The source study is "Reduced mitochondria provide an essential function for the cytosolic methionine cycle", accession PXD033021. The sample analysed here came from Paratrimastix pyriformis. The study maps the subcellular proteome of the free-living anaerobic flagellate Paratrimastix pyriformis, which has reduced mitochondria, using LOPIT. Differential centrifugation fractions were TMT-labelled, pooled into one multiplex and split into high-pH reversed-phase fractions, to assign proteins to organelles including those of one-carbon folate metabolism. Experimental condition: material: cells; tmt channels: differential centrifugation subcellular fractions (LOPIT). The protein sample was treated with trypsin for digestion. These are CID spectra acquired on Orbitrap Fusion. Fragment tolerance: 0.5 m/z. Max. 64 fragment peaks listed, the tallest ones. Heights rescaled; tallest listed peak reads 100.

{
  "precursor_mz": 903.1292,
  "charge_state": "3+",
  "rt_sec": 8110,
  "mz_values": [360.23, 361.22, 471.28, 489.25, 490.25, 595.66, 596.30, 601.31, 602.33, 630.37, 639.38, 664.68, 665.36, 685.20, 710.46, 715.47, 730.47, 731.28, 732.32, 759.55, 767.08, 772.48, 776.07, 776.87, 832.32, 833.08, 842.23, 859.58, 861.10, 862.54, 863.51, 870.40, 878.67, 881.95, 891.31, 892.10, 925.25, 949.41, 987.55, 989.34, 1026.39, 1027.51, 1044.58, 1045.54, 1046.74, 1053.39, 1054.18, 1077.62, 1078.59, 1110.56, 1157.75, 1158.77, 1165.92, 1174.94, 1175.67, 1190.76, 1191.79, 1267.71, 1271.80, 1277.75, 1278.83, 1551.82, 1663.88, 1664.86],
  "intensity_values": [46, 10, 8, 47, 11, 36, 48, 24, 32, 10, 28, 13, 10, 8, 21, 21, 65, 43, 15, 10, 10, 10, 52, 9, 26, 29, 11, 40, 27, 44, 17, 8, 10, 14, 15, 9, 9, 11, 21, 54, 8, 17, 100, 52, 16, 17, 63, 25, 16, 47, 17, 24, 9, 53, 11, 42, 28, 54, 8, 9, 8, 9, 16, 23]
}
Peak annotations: y3 at 360.23; y4 at 489.25; y5 at 602.33; y7 at 859.58; y8 at 987.55; y9 at 1044.58; y10 at 1157.75; y13(2+) at 759.55; y18(2+) at 1054.18; b4 at 601.31; b5 at 715.47; b6 at 862.54; b7 at 949.41; b8 at 1077.62; b9 at 1190.76; b10 at 1277.75; b12(2+) at 776.07; b13 at 1663.88; b13(2+) at 832.32; b14(2+) at 861.10; b15(2+) at 925.25; b16(2+) at 989.34; b18(2+) at 1110.56; b19(2+) at 1174.94; y4-18 at 471.28; y9-17 at 1027.51; y20-18(2+) at 1158.77; b11-18(2+) at 710.46; b12-18(2+) at 767.08; b19-18(2+) at 1165.92; y3 M+1 at 361.22; y4 M+1 at 490.25; b6 M+1 at 863.51; y9 M+1 at 1045.54; b8 M+1 at 1078.59; b9 M+1 at 1191.79; b10 M+1 at 1278.83
Ranking: {"(tmt)-GSQVNFSQISC(cam)LLGQQELEGQR": "99%"}
Chemical formula: C111[13C]4H188N33[15N]O39S | Cleavages seen: 15 of 21 | Species: Paratrimastix pyriformis | Residues the ladder does not order: G1-V4, C11-L12, G20-R22